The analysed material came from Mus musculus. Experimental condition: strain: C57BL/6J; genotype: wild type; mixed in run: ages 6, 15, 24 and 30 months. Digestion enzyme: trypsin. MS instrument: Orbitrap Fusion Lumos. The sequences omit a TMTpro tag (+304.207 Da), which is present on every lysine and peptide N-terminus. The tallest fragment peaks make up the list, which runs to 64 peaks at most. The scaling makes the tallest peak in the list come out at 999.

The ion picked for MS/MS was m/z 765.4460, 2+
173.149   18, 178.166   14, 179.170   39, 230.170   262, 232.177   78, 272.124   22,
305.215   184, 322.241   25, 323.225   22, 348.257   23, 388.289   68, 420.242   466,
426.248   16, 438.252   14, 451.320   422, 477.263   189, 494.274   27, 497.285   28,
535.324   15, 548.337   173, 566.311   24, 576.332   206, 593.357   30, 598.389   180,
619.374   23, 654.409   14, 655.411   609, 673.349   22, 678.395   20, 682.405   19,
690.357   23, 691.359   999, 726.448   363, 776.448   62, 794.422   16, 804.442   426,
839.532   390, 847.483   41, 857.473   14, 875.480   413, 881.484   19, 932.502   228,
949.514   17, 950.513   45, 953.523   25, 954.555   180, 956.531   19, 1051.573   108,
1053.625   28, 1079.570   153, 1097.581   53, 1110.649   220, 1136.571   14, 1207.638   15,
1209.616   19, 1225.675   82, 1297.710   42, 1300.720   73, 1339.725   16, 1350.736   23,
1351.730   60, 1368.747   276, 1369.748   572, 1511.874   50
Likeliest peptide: DGVDLAGFK
Confidence in the match: near certain, 99%
Modifications: only the fixed ones; Chemical formula: C57[13C]14H114N12[15N]4O20; Monoisotopic mass: 1528.8746 Da; Explained intensity: 73%; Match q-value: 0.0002; From protein: Collagen alpha-1(XIV) chain (Col14a1, Q80X19); Protein's organism: Mus musculus; Precursor neutral mass: 1528.877 Da
Peak identities:
* 272.12 = GVD internal
* 305.22 = cleaved tag
* 420.24 = b1
* 451.32 = y1
* 477.26 = b2
* 548.34 = a3
* 576.33 = b3
* 598.39 = y2
* 655.41 = y3
* 673.35 = b4-H2O
* 691.36 = b4
* 726.45 = y4
* 776.45 = a5
* 804.44 = b5
* 839.53 = y5
* 847.48 = a6
* 857.47 = b6-H2O
* 875.48 = b6
* 932.50 = b7
* 954.56 = y6
* 1051.57 = a8
* 1053.63 = y7
* 1079.57 = b8
* 1110.65 = y8